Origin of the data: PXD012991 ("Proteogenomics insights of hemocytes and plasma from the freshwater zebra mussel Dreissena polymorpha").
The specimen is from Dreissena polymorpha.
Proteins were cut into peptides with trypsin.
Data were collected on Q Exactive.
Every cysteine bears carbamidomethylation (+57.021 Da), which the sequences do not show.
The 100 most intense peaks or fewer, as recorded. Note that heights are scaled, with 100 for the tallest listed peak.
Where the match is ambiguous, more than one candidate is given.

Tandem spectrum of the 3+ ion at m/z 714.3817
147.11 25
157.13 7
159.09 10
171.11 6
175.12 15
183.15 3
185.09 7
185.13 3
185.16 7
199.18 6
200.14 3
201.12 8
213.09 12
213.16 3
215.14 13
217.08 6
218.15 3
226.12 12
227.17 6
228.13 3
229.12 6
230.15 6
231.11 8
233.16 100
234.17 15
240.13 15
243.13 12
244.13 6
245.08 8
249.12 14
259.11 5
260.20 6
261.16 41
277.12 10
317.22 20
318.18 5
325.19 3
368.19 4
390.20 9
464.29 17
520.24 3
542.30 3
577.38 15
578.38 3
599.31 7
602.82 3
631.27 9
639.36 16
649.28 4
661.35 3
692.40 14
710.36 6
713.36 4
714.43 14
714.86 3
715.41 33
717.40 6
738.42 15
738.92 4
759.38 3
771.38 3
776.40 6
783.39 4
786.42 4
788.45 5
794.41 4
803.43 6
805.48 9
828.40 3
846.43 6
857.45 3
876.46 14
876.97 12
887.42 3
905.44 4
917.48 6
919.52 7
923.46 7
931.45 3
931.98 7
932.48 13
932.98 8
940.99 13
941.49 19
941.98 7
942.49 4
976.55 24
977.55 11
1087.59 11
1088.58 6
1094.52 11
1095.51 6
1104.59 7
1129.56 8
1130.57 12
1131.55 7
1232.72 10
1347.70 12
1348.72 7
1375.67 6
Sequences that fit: {"FLEFEKDKQGNIDLFGLK": "confident"}
Mods: none; Theoretical neutral mass: 2140.1205 Da; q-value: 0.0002; Protein: EF-hand domain-containing protein (DPMN_051188, A0A9D4CHF6); Protein's organism: Dreissena polymorpha; Measured neutral mass: 2140.123 Da
Annotation: 147.11 y1 +K; 260.20 y2 +L; 317.22 y3 +G; 464.29 y4 +F; 577.38 y5 +L; 692.40 y6 +D; 805.48 y7 +I; 919.52 y8 +N; 976.55 y9 +G; 1104.59 y10 +Q; 1232.72 y11 +K; 1347.70 y12 +D; 738.42 y13^2+ +K; 876.46 y15^2+ +FE; 940.99 y16^2+ +E; 261.16 b2 +FL; 390.20 b3 +E; 794.41 b6 +FEK; 788.45 y7-17; 1087.59 y10-17; 931.98 y16-18^2+; 776.40 b6-18; 932.48 b16-18^2+; 233.16 a2; 171.11 GL internal; 200.14 NI-28 internal; 201.12 ID-28 internal; 215.14 LE-28 internal; 228.13 NI internal; 229.12 ID internal; 243.13 LE internal; 244.13 KD internal; 249.12 EF-28 internal; 259.11 EF-18 internal; 277.12 EF internal; 318.18 LFG internal; 520.24 FEKD internal; 234.17 a2 iso1; 578.38 y5 iso1; 738.92 y13^2+ iso1; 932.98 b16-18^2+ iso1; 941.49 y16^2+ iso1; 977.55 y9 iso1